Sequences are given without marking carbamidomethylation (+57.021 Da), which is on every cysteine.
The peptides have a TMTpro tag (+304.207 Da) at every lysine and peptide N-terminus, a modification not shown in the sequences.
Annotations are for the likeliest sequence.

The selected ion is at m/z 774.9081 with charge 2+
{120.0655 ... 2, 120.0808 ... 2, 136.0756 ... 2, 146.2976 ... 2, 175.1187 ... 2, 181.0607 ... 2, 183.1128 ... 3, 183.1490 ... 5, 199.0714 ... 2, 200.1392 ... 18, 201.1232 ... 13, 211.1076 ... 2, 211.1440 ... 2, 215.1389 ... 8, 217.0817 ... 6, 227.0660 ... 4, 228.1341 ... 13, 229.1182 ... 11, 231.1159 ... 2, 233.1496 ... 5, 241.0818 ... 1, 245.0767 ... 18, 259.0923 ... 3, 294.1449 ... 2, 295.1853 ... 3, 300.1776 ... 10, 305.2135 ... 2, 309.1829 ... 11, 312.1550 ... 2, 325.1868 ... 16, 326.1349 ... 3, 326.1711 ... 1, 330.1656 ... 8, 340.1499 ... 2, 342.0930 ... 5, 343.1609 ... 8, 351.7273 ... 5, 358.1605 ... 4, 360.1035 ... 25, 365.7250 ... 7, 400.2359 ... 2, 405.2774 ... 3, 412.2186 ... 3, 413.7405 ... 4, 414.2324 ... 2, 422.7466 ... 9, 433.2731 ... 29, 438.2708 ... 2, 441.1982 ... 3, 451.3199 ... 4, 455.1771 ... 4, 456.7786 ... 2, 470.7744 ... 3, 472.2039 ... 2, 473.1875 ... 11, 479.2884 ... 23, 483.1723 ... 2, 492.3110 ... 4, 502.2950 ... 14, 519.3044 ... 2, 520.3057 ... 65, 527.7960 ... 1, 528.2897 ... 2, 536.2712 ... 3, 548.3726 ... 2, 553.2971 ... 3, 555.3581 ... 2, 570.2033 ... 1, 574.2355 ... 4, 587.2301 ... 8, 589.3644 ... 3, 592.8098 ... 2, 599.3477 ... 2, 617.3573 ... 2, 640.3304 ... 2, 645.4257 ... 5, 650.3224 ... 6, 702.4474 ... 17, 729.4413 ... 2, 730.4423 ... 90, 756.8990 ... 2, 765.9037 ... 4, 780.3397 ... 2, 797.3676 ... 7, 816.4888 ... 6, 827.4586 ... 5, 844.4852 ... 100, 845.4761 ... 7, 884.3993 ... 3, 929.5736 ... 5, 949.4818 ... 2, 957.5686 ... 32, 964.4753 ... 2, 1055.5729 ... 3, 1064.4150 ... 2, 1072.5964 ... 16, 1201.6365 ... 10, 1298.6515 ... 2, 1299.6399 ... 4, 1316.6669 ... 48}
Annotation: {"y1": 120.07, "y2": 233.15, "b1": 433.27, "b2": 520.31, "b3": 617.36, "b4": 730.44, "b5": 844.49, "b6": 957.57, "b7": 1072.60, "b8": 1201.64, "b9": 1316.67, "y2-H2O": 215.14, "y3-H2O": 330.17, "y5-H2O": 574.24, "b2-H2O": 502.30, "b3-H2O": 599.35, "b5-NH3": 827.46, "b7-NH3": 1055.57, "b9-H2O": 1298.65, "b9-NH3": 1299.64, "a1": 405.28, "a2": 492.31, "a3": 589.36, "a4": 702.45, "a5": 816.49, "a6": 929.57, "parent-H2O++": 765.90, "internal-PI-CO": 183.15, "internal-IN-CO": 200.14, "internal-ID-CO": 201.12, "internal-PI": 211.14, "internal-DE-CO": 217.08, "internal-DE-H2O": 227.07, "internal-IN": 228.13, "internal-ID": 229.12, "internal-DE": 245.08, "internal-PIN": 325.19, "internal-IDE-H2O": 340.15, "internal-DED-H2O": 342.09, "internal-NID": 343.16, "internal-IDE": 358.16, "internal-DED": 360.10, "internal-SPIN": 412.22, "internal-PINI": 438.27, "internal-NIDE": 472.20, "internal-IDED": 473.19, "internal-PINID": 553.30, "cleaved tag": 305.21}
Top candidate: QSPINIDEDLT (confidence 99%)
Formula: C60[13C]7H110N14[15N]2O25 | Precursor mass error: +0.8 ppm | Share of listed intensity explained: 78% | Bond coverage: 10 of 10 | Protein match: Receptor-type tyrosine-protein phosphatase zeta (Ptprz1, B9EKR1) | Organism: Mus musculus | Precursor neutral mass: 1547.802 Da | Termini: one end was not made by the enzyme

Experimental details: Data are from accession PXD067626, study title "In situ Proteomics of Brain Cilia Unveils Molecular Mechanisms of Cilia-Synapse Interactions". Sample: Mus musculus. The sample: extract: streptavidin-enriched biotinylated proteins; fraction: fraction 1. Proteins were digested with trypsin. Fragmentation was carried out by HCD.